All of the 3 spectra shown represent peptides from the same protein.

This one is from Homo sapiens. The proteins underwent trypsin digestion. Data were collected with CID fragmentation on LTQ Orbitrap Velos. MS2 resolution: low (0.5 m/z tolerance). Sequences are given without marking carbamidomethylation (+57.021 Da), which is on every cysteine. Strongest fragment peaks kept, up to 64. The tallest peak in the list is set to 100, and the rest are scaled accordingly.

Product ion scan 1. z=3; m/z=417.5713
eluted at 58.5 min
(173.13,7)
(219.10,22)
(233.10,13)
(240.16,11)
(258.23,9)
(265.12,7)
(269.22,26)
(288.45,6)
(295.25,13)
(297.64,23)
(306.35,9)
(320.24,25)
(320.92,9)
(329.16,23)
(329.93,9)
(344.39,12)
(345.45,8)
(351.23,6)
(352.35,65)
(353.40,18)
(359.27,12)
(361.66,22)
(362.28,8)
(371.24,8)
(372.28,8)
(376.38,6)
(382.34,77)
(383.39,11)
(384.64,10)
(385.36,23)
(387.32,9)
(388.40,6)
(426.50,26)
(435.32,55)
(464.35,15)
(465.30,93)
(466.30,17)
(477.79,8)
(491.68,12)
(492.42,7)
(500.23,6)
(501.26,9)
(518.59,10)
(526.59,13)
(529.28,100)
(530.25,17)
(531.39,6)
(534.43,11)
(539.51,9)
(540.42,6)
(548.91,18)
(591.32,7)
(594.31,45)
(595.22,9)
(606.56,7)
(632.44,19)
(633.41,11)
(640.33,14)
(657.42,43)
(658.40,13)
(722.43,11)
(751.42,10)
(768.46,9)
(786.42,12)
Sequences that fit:
* R[Label:13C(6)15N(4)]QGLEQFINK[Label:13C(6)15N(2)] | very strong
Fragment assignments: 265.12 is y4++; 269.22 is y2+; 295.25 is b2+; 297.64 is b5++; 329.16 is y5++; 352.35 is b3+; 353.40 is b3+ M+1; 361.66 is b6++; 382.34 is y3+; 383.39 is y3+ M+1; 435.32 is b7++; 465.30 is b4+; 466.30 is b4+ M+1; 529.28 is y4+; 530.25 is y4+ M+1; 548.91 is b9++; 594.31 is b5+; 595.22 is b5+ M+1; 657.42 is y5+; 658.40 is y5+ M+1; 722.43 is b6+; 786.42 is y6+

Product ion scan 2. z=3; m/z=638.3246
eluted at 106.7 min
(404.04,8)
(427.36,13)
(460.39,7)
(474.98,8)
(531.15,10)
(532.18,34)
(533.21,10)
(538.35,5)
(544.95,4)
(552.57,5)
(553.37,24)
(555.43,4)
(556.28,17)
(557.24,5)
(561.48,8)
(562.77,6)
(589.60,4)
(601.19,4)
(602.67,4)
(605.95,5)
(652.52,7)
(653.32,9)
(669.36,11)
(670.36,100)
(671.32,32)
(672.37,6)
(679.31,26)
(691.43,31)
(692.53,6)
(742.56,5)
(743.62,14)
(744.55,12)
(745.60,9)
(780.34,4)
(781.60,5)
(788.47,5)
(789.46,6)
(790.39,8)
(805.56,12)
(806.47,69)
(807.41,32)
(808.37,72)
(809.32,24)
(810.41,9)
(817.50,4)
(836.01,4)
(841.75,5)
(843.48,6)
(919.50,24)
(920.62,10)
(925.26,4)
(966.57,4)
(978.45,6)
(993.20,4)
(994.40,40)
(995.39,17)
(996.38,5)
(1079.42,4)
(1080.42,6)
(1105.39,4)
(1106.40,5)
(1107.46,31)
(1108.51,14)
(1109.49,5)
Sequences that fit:
* R[Label:13C(6)15N(4)]YSDFEWLK[Label:13C(6)15N(2)]NELER[Label:13C(6)15N(4)] | very strong
Fragment assignments: 427.36 is y3+; 460.39 is y7++; 532.18 is b4+; 533.21 is b4+ M+1; 538.35 is y4-H2O+; 553.37 is y8++; 556.28 is y4+; 557.24 is y4+ M+1; 653.32 is y5-NH3+; 670.36 is y5+; 671.32 is y5+ M+1; 679.31 is b5+; 691.43 is y10++; 788.47 is y6-H2O+; 789.46 is y6-NH3+; 790.39 is b6-H2O+; 806.47 is y6+; 807.41 is y6+ M+1; 808.37 is b6+; 809.32 is b6+ M+1; 919.50 is y7+; 920.62 is y7+ M+1; 994.40 is b7+; 995.39 is b7+ M+1; 1107.46 is b8+; 1108.51 is b8+ M+1

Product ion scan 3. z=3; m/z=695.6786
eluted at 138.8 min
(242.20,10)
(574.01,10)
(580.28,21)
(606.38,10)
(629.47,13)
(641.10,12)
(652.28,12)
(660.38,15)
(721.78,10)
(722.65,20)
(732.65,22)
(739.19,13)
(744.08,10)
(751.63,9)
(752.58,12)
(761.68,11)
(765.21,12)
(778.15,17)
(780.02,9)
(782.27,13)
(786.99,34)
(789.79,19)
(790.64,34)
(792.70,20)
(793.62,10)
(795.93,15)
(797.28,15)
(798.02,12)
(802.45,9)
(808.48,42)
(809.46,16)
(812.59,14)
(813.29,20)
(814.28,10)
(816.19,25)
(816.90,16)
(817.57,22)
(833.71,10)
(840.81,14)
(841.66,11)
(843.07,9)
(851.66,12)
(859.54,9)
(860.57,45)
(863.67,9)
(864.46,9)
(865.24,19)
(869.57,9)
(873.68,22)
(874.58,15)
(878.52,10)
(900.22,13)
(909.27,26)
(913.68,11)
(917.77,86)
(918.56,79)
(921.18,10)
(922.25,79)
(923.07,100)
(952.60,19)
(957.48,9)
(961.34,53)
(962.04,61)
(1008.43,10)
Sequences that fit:
* YSDFEWLK[Label:13C(6)15N(2)]NELER[Label:13C(6)15N(4)]DSK[Label:13C(6)15N(2)] | very strong
Fragment assignments: 242.20 is y2+; 629.47 is y10++; 652.28 is y5+; 722.65 is y11++; 786.99 is y12++; 860.57 is y13++; 865.24 is b13++; 917.77 is y14++; 922.25 is b14++; 961.34 is y15++; 1008.43 is y8+

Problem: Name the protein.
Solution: Sorting nexin-12 (SNX12, Q9UMY4).

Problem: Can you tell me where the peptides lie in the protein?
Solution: RYSDFEWLKNELER (71-84), YSDFEWLKNELERDSK (72-87), RQGLEQFINK (120-129).

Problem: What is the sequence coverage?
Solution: 27 of the 162 residues, or 17%.